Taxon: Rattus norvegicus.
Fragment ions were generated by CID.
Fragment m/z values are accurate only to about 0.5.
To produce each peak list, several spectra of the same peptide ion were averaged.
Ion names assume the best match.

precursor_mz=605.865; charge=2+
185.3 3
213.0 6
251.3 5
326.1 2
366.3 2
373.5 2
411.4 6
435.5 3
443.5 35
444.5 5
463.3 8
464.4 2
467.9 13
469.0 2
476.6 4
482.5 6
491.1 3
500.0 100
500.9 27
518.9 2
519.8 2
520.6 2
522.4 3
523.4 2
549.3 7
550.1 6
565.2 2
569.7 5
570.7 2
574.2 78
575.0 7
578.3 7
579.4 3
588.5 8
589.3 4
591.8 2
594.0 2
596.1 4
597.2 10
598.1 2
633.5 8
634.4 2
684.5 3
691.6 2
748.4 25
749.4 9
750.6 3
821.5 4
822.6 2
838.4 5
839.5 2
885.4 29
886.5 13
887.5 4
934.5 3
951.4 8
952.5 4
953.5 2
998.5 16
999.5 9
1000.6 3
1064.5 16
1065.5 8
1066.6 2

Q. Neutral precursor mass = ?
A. 1209.715 Da, found by subtracting 1.00728 from the m/z and multiplying the difference by 2.

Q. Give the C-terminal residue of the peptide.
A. Lysine [K].

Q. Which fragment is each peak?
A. 633.5 y5 | 748.4 y6 | 885.4 y7 | 443.5 y7++ | 998.5 y8 | 500.0 y8++ | 549.3 y9++ | 213.0 b2 | 463.3 b4 | 578.3 b5 | 838.4 b7 | 951.4 b8 | 1064.5 b9 | 464.4 b4 isotope | 579.4 b5 isotope | 634.4 y5 isotope | 749.4 y6 isotope | 839.5 b7 isotope | 886.5 y7 isotope | 952.5 b8 isotope | 999.5 y8 isotope | 1065.5 b9 isotope

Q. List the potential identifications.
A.
* LVLHDIM[Oxidation]LLK [99%]